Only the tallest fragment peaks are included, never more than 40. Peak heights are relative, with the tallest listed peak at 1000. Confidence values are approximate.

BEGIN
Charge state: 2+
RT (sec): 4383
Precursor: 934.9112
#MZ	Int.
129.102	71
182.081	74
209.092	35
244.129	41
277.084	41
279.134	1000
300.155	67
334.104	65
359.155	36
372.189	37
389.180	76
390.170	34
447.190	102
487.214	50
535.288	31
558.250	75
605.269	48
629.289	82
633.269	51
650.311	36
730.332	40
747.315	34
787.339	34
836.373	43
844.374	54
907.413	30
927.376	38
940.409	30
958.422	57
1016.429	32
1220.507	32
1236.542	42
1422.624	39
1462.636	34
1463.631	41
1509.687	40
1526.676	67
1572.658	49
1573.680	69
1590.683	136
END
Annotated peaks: 182.081 y1 +Y, 279.134 y2 +P, 535.288 y4 +KQ, 650.311 y5 +D, 836.373 y7 +AD, 907.413 y8 +A, 1236.542 y11 +NNT, 1422.624 y12 +W, 300.155 b3 +LGE, 447.190 b4 +M(ox), 633.269 b5 +W, 747.315 b6 +N, 1462.636 b13, 1590.683 b14 +Q, 844.374 b15^2 +P, 389.180 y3-H2O, 390.170 y3-NH3, 1526.676 b14-CH4SO, 1572.658 b14-H2O, 787.339 b14-NH3^2, 244.129 internal DK, 277.084 internal EM(ox), 334.104 internal GEM(ox), 359.155 internal DDK, 372.189 internal DKQ, 487.214 internal DDKQ, 1463.631 b13 13C
ID: LGEM(ox)WNNTAADDKQPY
Probability: 0.99
Theoretical neutral mass: 1867.8047 Da; Explained intensity: 78%; Source protein: High mobility group protein B1 (HMGB1, P09429); Organism: Homo sapiens; Precursor neutral mass: 1867.808 Da; Order not fixed by the main ion series: L1-E3, N7-T8, A10-D11

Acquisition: Sample from Homo sapiens. Sample details: strain: LoVo. The experiment used HCD for fragmentation.